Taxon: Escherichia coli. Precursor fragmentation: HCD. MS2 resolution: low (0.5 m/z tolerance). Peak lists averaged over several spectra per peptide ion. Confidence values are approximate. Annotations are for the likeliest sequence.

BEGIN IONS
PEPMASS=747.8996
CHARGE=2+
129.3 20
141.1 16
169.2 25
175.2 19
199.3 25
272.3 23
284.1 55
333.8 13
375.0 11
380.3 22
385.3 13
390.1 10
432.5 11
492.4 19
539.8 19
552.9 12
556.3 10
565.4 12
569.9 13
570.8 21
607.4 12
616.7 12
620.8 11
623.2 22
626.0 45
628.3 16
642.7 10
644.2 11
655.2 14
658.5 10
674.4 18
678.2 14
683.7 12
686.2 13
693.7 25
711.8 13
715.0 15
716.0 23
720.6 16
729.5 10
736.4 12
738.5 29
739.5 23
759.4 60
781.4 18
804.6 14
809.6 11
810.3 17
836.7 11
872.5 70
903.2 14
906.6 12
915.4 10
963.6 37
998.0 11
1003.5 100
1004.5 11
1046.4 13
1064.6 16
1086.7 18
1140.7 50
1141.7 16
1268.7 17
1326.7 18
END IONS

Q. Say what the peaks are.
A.
175.2,y1 +R
272.3,y2 +P
385.3,y3 +I
628.3,y5 +EN
759.4,y6 +M
380.3,y6²⁺
872.5,y7 +I
1003.5,y8 +M
1140.7,y9 +H
570.8,y9²⁺
1268.7,y10 +Q
492.4,b4
736.4,b6 +MI
626.0,y10-H2O²⁺
199.3,a2
1004.5,y8 M+1
1141.7,y9 M+1

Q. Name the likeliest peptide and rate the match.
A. ILQHMIMENIPR
Reliability: 0.99

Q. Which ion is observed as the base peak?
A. Ion: y8. m/z: 1003.5. Corresponds to the last 8 residues (MIMENIPR), charge 1+.